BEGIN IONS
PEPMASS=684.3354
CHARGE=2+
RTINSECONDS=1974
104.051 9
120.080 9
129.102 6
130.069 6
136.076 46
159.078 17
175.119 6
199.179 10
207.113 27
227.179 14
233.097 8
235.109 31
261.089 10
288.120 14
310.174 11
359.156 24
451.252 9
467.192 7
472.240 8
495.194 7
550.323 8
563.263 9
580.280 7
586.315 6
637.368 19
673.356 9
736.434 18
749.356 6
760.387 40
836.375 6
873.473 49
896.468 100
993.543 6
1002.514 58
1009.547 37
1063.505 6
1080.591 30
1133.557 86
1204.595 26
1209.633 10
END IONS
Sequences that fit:
#1 YAMELSSYIYK 0.99
Theoretical neutral mass: 1366.6479 Da; Matched intensity: 52%; Bonds covered: 7 of 10; Precursor neutral mass: 1366.656 Da
Fragment annotation:
* 104.051 = M immonium
* 129.102 = y1-18
* 136.076 = Y immonium
* 207.113 = a2
* 233.097 = int(ME-28)
* 235.109 = b2
* 261.089 = int(ME)
* 310.174 = y2
* 495.194 = b4
* 673.356 = y5
* 760.387 = y6
* 873.473 = y7
* 1002.514 = y8
* 1133.557 = y9
* 1204.595 = y10

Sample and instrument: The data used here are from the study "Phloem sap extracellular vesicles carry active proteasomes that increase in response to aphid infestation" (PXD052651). Origin (species): Cucumis melo var. momordica. Recorded for this sample: material: phloem sap extracellular vesicles. For digestion, trypsin was used. The mass spectrometer was TripleTOF 5600.